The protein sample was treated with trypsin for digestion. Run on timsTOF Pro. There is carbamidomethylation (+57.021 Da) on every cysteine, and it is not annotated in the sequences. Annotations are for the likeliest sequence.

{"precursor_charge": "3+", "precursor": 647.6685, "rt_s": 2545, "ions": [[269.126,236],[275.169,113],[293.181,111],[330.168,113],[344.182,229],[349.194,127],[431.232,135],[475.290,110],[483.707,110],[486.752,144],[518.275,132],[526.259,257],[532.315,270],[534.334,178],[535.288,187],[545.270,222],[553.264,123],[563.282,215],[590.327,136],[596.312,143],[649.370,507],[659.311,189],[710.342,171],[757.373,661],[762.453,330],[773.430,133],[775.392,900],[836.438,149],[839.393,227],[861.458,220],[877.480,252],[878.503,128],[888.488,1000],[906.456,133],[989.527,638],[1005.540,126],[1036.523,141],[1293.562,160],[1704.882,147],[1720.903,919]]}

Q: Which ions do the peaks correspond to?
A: y2 at 275.169 | int ELT at 344.182 | y4 at 475.290 | y9-NH3 2+ at 486.752 | y5 at 532.315 | a5 at 535.288 | b5-H2O at 545.270 | b5 at 563.282 | b6 at 710.342 | y7-H2O at 757.373 | y7 at 775.392 | b7 at 839.393 | y8 at 888.488 | y9 at 989.527

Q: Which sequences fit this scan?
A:
1. YAQSLFELTIENGSLQK (confident)
Looks chimeric with: GYGERPIYQDLDFLVR (3+), giving y5 at 649.370 | y6 at 762.453 | y7 at 877.480 | y8 at 1005.540 | y14 at 1720.903